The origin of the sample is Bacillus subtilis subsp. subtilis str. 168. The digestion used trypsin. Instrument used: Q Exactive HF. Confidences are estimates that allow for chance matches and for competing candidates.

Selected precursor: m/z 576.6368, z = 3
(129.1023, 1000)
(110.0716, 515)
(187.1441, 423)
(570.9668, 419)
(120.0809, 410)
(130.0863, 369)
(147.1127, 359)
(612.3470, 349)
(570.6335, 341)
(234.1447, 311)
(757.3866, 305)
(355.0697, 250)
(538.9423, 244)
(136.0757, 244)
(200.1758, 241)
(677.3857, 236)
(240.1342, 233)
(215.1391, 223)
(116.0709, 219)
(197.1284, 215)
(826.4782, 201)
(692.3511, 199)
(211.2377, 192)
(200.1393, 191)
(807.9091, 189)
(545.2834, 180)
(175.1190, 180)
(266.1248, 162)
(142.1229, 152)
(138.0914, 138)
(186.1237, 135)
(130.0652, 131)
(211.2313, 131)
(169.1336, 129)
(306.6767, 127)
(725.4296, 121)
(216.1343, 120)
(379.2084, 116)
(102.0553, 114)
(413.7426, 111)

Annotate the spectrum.
147.11 is y1 +K | 234.14 is y2 +S | 612.35 is y5 +HQI | 306.68 is y5(2+) | 725.43 is y6 +I | 826.48 is y7 +T | 413.74 is y7(2+) | 757.39 is y12(2+) | 807.91 is y13(2+) +T | 538.94 is y13(3+) | 215.14 is b2 +LT | 129.10 is y1-18 | 130.09 is y1-17 | 216.13 is y2-18 | 197.13 is b2-18 | 187.14 is a2 | 570.63 is prec-18(3+) | 570.97 is prec-17(3+) | 266.12 is int(HQ) | 379.21 is int(IHQ) | 102.06 is immonium E | 110.07 is immonium H

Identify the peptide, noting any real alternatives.
LTEKDWETIHQISK 99%